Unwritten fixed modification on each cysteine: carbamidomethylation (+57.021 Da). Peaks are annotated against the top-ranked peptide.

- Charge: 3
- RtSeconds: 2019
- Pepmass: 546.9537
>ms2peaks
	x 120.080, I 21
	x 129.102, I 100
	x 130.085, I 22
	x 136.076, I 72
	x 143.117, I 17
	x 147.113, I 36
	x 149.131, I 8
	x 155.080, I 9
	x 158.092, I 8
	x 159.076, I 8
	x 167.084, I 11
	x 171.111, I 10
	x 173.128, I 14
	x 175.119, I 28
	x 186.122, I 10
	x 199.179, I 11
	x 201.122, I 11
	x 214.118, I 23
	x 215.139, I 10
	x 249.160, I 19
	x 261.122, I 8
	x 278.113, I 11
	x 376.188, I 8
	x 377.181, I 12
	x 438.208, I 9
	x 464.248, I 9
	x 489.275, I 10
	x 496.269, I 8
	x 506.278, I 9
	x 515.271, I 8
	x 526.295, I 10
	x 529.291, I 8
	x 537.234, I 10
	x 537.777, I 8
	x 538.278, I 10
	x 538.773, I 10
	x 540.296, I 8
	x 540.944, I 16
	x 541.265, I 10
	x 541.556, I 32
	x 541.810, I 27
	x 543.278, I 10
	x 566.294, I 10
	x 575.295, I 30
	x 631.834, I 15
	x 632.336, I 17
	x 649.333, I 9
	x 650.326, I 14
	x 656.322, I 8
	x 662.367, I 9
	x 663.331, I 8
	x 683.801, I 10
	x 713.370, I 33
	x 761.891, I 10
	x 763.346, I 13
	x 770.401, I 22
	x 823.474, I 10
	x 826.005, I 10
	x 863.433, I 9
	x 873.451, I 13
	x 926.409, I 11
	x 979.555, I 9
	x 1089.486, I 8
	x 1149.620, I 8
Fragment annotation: 147.113 -> y_1 | 537.234 -> y_4 | 650.326 -> y_5 | 863.433 -> y_7 | 496.269 -> y_8(2+) | 575.295 -> y_10(2+) | 631.834 -> y_11(2+) | 713.370 -> y_12(2+) | 770.401 -> y_13(2+) | 214.118 -> b_2 | 377.181 -> b_3 | 129.102 -> y_1-H2O | 130.085 -> y_1-NH3 | 537.777 -> y_9-H2O(2+) | 538.278 -> y_9-NH3(2+) | 566.294 -> y_10-H2O(2+) | 761.891 -> y_13-NH3(2+) | 873.451 -> b_8-NH3 | 186.122 -> a_2 | 540.944 -> p-H2O(3+) | 136.076 -> imm(Y) | 632.336 -> y_11(2+) isotope
Best candidate: VNYIGTKNVIETCK (99%)
PTMs: only the fixed ones
Molecular formula: C71H119N19O23S
Mass error: -3.3 ppm
Intensity explained: 51%
Bonds covered: 9 of 13
Protein match: Sterol-4-alpha-carboxylate 3-dehydrogenase, decarboxylating (NSDHL, Q15738)
Neutral mass: 1637.839 Da
Residues the ladder does not order: G5-T6, N8-V9, E11-C13

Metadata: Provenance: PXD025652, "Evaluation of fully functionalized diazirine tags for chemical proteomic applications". In terms of species, the sample is from Homo sapiens. The proteins were cleaved with trypsin. The measurements used Orbitrap Fusion Lumos as the mass spectrometer and HCD for fragmentation.